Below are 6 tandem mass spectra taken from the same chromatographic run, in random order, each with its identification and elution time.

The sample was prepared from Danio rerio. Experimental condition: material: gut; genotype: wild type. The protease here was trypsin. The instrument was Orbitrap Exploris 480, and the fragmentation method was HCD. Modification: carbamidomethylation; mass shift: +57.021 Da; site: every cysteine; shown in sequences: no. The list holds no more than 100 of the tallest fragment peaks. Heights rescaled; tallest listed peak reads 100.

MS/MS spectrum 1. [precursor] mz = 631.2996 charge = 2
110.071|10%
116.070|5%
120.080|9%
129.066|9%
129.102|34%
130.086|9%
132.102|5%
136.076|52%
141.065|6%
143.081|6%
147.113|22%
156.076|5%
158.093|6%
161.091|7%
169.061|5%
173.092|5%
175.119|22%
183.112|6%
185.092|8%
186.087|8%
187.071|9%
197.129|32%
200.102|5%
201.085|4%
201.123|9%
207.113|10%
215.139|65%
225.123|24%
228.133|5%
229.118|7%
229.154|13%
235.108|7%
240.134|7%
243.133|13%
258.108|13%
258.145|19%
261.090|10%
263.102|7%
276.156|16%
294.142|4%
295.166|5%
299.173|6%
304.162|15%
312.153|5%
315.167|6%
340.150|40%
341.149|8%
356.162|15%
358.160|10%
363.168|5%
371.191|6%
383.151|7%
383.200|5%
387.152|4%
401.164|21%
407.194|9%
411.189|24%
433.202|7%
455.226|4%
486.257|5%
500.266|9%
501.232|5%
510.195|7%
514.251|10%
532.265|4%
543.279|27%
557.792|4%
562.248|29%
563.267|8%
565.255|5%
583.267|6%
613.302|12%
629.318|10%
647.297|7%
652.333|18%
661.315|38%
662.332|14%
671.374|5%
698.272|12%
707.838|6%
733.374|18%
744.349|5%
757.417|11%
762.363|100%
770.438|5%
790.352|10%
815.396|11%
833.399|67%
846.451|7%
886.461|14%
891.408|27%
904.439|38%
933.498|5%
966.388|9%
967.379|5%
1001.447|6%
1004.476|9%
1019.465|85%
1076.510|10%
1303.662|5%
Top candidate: ELDAATVEEER [0.99]
Fragment ions: y1 at 175.119, y2 at 304.162, y3 at 433.202, y4 at 562.248, y5 at 661.315, y6 at 762.363, y7 at 833.399, y8 at 904.439, y9 at 1019.465, b2 at 243.133, b3 at 358.160, y1-17 at 158.093, y6-18 at 744.349, y7-18 at 815.396, y9-18 at 1001.447, y9-18^2+ at 501.232, b2-18 at 225.123, b3-18 at 340.150, b4-18 at 411.189, b6-18 at 583.267, a2 at 215.139, internal AA at 143.081, internal AT at 173.092, internal TV-18 at 183.112, internal DA at 187.071, internal TV at 201.123, internal LD at 229.118, internal DAA at 258.108, internal LDAA at 371.191
Eluted at 44.0 min

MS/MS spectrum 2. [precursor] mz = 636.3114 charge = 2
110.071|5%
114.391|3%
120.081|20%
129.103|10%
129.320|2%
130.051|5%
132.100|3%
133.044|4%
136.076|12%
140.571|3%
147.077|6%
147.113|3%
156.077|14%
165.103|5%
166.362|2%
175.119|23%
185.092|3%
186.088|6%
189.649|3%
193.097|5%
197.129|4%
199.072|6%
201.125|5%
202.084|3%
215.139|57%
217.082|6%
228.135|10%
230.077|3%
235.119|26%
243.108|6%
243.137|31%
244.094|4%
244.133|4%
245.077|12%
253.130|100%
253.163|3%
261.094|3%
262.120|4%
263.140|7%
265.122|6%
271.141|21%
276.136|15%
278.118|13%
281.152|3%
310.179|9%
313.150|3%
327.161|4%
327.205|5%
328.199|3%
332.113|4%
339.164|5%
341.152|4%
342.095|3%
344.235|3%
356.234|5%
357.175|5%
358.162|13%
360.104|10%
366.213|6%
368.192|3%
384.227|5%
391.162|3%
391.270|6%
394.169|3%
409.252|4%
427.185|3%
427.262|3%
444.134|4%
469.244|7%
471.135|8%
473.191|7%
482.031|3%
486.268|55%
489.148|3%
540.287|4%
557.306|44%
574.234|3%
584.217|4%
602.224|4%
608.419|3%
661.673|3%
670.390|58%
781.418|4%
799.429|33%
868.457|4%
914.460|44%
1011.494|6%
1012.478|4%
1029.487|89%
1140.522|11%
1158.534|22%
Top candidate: IEDN[Deamidated]ELAPVDR [0.99]
Fragment ions: y1 at 175.119, y4 at 486.268, y5 at 557.306, y6 at 670.390, y7 at 799.429, y8 at 914.460, y9 at 1029.487, y10 at 1158.534, b2 at 243.137, b3 at 358.162, b4 at 473.191, y4-17 at 469.244, y7-18 at 781.418, y10-18 at 1140.522, b5-18 at 584.217, a2 at 215.139, internal PV at 197.129, internal ED-28 at 217.082, internal ED at 245.077, internal EDN[Deamidated]-18 at 342.095, internal EDN[Deamidated] at 360.104, internal EDN[Deamidated]E at 489.148
Eluted at 51.5 min

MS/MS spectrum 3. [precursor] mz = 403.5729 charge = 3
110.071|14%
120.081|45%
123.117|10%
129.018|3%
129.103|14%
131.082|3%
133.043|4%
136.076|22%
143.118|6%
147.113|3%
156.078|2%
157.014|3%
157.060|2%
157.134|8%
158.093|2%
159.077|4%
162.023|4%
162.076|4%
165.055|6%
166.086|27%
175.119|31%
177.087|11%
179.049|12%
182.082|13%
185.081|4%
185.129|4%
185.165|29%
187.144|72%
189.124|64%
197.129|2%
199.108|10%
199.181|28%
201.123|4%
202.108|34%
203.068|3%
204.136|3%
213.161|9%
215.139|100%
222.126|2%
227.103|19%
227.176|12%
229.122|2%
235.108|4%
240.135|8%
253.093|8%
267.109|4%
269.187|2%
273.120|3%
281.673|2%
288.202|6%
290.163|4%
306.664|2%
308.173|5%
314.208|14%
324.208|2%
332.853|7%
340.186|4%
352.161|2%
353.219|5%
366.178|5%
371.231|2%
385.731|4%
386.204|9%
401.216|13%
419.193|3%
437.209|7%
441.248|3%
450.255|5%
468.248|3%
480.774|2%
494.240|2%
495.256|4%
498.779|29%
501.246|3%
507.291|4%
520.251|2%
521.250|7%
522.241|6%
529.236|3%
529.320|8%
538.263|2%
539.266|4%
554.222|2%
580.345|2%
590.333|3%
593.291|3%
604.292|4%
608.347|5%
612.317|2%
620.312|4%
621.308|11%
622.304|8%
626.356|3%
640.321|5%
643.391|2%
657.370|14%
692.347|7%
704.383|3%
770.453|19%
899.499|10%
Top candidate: VLPEIQKPER [0.99]
Fragment ions: y1 at 175.119, y3 at 401.216, y5 at 657.370, y6 at 770.453, y6^2+ at 385.731, y7 at 899.499, y7^2+ at 450.255, y8^2+ at 498.779, y8^3+ at 332.853, b2 at 213.161, y1-17 at 158.093, y7-18^2+ at 441.248, a2 at 185.165
Eluted at 34.5 min

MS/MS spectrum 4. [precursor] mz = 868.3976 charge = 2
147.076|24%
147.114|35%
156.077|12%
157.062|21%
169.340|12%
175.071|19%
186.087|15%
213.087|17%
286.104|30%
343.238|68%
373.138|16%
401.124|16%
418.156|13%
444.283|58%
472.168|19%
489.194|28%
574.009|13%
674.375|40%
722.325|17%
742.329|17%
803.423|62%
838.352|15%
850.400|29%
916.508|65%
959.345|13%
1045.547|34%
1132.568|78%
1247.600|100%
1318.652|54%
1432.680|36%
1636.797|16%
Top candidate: SSENADSEIETETPVK [0.99]
Fragment ions: y1 at 147.114, y3 at 343.238, y4 at 444.283, y6 at 674.375, y7 at 803.423, y8 at 916.508, y9 at 1045.547, y10 at 1132.568, y11 at 1247.600, y12 at 1318.652, y13 at 1432.680, b2 at 175.071, b4 at 418.156, b5 at 489.194, b2-18 at 157.062, b3-18 at 286.104, b4-17 at 401.124, b5-17 at 472.168, a2 at 147.076, internal NA at 186.087
Eluted at 43.8 min

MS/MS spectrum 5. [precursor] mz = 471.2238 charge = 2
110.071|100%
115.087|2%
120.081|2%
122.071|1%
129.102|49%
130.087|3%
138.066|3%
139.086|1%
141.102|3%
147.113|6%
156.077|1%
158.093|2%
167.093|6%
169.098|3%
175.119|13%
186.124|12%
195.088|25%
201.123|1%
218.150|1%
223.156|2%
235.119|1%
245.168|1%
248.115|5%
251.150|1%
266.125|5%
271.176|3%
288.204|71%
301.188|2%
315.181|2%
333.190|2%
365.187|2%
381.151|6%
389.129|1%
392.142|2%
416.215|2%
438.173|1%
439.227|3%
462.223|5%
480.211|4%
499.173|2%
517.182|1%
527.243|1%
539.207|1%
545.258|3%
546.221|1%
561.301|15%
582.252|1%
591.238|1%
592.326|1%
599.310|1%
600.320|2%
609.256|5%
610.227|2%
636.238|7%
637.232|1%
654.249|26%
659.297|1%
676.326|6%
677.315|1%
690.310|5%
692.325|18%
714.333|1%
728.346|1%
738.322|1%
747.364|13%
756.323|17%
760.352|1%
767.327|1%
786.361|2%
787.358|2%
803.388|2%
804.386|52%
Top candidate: HGADGTDIR [0.90]
Fragment ions: y1 at 175.119, y2 at 288.204, y5 at 561.301, y6 at 676.326, y7 at 747.364, y8 at 804.386, b2 at 195.088, b3 at 266.125, b4 at 381.151, b5 at 438.173, b7 at 654.249, b8 at 767.327, y1-17 at 158.093, y2-17 at 271.176, y6-17 at 659.297, y8-17 at 787.358, b3-18 at 248.115, b7-18 at 636.238, a2 at 167.093, precursor-18^2+ at 462.223, internal DGTD at 389.129, immonium H at 110.071
Eluted at 22.1 min

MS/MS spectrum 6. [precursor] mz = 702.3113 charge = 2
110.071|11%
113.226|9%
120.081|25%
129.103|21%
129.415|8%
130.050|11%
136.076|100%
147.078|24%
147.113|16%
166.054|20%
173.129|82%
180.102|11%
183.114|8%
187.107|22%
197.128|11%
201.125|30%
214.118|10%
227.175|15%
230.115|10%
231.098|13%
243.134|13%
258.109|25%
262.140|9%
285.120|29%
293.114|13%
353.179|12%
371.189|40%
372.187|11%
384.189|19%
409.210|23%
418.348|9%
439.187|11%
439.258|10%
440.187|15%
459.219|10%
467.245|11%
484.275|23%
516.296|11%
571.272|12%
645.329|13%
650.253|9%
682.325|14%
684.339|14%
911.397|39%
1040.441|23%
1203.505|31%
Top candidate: SLYENDCIFDK [0.99]
Fragment ions: y1 at 147.113, y2 at 262.140, y3 at 409.210, y5 at 682.325, y7 at 911.397, y8 at 1040.441, y9 at 1203.505, b2 at 201.125, y1-18 at 129.103, b2-18 at 183.114, a2 at 173.129, internal YE at 293.114, immonium F at 120.081, immonium Y at 136.076
Eluted at 77.1 min